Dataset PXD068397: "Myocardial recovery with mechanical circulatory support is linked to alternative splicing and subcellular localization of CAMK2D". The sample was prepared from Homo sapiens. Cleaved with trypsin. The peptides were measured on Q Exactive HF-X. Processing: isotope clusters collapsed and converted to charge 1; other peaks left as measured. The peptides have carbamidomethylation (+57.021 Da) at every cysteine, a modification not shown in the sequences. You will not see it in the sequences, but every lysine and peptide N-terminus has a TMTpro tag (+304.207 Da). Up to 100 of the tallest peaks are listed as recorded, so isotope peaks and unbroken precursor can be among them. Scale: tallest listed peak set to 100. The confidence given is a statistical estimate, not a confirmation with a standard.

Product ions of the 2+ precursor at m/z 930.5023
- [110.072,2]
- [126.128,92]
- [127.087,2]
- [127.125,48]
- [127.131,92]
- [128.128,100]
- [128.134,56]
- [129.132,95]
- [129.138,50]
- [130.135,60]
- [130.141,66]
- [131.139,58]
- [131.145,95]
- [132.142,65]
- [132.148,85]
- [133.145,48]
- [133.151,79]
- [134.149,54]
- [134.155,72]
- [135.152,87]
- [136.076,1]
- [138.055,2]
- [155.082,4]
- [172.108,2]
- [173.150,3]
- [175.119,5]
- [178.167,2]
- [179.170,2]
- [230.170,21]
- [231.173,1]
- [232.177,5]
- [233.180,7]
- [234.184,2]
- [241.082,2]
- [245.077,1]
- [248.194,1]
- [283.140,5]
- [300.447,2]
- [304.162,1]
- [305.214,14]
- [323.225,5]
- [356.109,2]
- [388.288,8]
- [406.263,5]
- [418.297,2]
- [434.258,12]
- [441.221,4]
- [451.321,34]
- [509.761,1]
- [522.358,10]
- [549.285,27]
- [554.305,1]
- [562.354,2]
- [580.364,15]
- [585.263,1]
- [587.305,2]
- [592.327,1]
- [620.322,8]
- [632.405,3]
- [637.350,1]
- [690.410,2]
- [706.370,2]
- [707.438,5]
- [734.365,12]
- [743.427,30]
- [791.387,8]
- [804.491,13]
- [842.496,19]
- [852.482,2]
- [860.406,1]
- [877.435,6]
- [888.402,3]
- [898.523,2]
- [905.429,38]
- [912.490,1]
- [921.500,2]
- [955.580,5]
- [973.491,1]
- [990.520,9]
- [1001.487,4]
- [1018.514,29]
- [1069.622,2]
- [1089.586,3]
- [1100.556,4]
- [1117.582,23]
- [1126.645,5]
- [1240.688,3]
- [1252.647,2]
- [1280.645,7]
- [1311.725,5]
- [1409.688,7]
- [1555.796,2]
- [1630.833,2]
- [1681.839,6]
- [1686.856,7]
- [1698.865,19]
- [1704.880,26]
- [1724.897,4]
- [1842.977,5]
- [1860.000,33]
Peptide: EDANGNIVYEK - high
Mods: only the fixed ones; Monoisotopic mass: 1858.9922 Da; Explained intensity: 89%; Neutral mass: 1858.990 Da
Explained peaks: 126.128 = reporter ion; 127.125 = reporter ion; 127.131 = reporter ion; 128.128 = reporter ion; 128.134 = reporter ion; 129.132 = reporter ion; 129.138 = reporter ion; 130.135 = reporter ion; 130.141 = reporter ion; 131.139 = reporter ion; 131.145 = reporter ion; 132.142 = reporter ion; 132.148 = reporter ion; 133.145 = reporter ion; 133.151 = reporter ion; 134.149 = reporter ion; 134.155 = reporter ion; 135.152 = reporter ion; 136.076 = Y immonium; 305.214 = tag ion; 406.263 = a1+; 434.258 = b1+; 451.321 = y1+; 549.285 = b2+; 562.354 = y2-H2O+; 580.364 = y2+; 592.327 = a3+; 620.322 = b3+; 706.370 = a4+; 734.365 = b4+; 743.427 = y3+; 791.387 = b5+; 842.496 = y4+; 877.435 = a6+; 888.402 = b6-NH3+; 905.429 = b6+; 921.500 = p-H2O++; 955.580 = y5+; 990.520 = a7+; 1001.487 = b7-NH3+; 1018.514 = b7+; 1069.622 = y6+; 1089.586 = a8+; 1100.556 = b8-NH3+; 1117.582 = b8+; 1126.645 = y7+; 1240.688 = y8+; 1252.647 = a9+; 1280.645 = b9+; 1311.725 = y9+; 1409.688 = b10+; 1860.000 = p+